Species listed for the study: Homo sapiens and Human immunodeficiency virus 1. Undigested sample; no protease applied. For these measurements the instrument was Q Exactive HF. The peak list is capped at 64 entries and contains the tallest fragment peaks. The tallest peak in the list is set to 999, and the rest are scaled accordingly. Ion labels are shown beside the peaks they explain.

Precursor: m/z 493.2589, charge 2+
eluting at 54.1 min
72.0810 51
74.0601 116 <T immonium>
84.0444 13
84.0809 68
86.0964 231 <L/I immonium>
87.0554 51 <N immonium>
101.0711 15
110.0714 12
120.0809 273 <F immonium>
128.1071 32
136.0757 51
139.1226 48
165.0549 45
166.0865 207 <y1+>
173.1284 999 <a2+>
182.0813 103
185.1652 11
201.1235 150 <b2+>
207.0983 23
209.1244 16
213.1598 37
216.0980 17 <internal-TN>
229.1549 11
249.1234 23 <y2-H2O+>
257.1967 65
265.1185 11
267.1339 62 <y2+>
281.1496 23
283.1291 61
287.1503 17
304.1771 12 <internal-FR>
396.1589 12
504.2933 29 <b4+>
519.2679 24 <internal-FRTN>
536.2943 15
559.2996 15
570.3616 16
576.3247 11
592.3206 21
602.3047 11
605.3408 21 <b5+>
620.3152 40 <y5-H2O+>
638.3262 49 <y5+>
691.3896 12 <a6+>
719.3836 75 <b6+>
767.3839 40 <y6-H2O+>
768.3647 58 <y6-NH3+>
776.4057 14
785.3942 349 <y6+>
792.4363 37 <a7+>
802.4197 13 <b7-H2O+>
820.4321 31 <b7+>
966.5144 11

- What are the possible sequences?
  SIFRTNTF
Chance of being right: 99%

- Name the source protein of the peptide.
  PSME3-interacting protein (PSME3IP1, Q9GZU8, Homo sapiens), residues 243 to 250.

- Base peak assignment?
  The peak at m/z 173.1284 is assigned to a2+, which represents the first 2 residues (SI), charge 1+, minus CO.

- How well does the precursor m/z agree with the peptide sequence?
  m/z calculated: 493.2587. Resulting error: +0.4 ppm.